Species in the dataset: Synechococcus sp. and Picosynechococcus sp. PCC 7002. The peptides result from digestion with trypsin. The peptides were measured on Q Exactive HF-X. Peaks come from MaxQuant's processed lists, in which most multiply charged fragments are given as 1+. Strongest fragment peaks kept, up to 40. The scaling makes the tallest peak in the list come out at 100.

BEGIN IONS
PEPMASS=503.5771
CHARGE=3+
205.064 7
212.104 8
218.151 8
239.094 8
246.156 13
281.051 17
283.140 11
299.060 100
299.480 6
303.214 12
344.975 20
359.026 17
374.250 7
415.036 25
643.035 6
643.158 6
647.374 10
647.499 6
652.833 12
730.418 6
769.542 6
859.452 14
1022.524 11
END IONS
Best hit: GM[+15.9949]PGGAYENLEAKR
Assignment confidence: fairly high, 90%
Formula: C63H101N19O22S; Intensity explained: 22%; Bond coverage: 5 of 13; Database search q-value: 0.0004; Observed mass: 1507.709 Da; Residues whose order the peaks leave open: G1-M2, P3-A6, Y7-E8, N9-E11, K13-R14
Peak annotations:
- y2, 303.214
- y3, 374.250
- y6, 730.418
- y8, 1022.524
- y12^2, 652.833
- b2, 205.064
- int(PGG), 212.104
- int(PGGA), 283.140